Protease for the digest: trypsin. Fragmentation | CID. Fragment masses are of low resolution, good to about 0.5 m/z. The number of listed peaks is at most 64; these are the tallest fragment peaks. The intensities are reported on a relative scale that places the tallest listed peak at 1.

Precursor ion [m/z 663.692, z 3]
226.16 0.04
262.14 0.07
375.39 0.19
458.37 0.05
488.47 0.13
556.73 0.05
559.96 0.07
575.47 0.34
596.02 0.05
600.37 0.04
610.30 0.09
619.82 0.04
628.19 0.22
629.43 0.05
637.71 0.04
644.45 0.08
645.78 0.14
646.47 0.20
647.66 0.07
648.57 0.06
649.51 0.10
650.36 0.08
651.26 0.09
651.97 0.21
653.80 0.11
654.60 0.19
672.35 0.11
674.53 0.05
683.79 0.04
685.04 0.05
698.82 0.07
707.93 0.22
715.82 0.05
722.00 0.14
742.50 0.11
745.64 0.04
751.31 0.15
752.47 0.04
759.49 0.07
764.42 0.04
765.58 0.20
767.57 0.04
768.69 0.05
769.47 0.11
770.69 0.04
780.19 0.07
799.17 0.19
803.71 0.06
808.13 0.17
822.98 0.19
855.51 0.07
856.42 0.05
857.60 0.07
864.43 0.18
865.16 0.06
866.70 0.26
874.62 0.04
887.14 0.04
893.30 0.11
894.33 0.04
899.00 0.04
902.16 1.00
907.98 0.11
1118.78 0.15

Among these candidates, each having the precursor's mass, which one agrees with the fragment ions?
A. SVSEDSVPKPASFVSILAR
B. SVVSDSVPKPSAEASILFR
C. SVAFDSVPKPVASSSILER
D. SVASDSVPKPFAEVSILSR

It's D: SVASDSVPKPFAEVSILSR. b and y ion matches: 4 for A, 9 for B, 4 for C and 21 for D.

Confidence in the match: confident, 99%
Labelled peaks: 262.14 (y2), 375.39 (y3), 488.47 (y4), 559.96 (y10++), 575.47 (y5), 646.47 (b7), 647.66 (b7 iso1), 649.51 (b13-H2O++), 672.35 (y12++), 674.53 (y6), 707.93 (b14++), 722.00 (y13++), 742.50 (b15-H2O++), 751.31 (b15++), 765.58 (y14++), 799.17 (b16-H2O++), 803.71 (y7), 808.13 (b16++), 822.98 (y15++), 864.43 (b17++), 866.70 (y16++), 874.62 (y8), 893.30 (y17-H2O++), 902.16 (y17++), 907.98 (b18++), 1118.78 (y10)